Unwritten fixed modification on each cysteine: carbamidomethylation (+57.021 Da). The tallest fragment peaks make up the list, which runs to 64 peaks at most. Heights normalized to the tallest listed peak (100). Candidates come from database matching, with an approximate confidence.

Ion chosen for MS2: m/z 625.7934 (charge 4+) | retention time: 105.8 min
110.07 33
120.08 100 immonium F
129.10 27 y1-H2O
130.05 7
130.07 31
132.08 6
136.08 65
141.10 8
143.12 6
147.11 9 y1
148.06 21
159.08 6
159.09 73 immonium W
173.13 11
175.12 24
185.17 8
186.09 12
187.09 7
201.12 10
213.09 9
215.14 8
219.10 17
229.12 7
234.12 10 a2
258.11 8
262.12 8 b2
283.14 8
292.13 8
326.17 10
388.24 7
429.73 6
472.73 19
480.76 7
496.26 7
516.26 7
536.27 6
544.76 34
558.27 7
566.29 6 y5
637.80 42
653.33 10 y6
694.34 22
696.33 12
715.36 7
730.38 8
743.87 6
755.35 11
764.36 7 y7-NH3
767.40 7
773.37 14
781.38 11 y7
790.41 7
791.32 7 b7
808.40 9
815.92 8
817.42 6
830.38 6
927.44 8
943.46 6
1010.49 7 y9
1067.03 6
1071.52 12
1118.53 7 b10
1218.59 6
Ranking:
  NFNKDGDLVDWWTQQSASNFK, 90%
Mods: none | Molecular formula: C112H158N30O36 | Monoisotopic mass: 2499.1455 Da | Precursor mass error: -0.4 ppm | Share of listed intensity explained: 31% | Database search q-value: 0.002 | Protein: Neprilysin (MME, P08473) | Protein positions: 596-616 | Observed mass: 2499.144 Da
Likely also present: FSSHVGGTLGQFYQEVLWGSPAASDDGRR, charge 5, m/z 625.70; its peaks: y1 175.12, y3 388.24, b5 558.27, b10 943.46, b11 1071.52, b12 1218.59

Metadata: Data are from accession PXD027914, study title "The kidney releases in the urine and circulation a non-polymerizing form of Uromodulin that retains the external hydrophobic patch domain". Sampled organism(s): Homo sapiens. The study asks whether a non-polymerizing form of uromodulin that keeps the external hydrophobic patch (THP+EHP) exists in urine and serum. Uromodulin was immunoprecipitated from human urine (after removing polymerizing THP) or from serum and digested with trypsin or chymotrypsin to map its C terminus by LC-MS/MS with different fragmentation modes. Sample details: material: urine; method: Orbitrap Exploris 480, FAIMS 3 compensation voltages, 180 min gradient. Peptides were generated by digestion with trypsin. How were the ions fragmented? By HCD.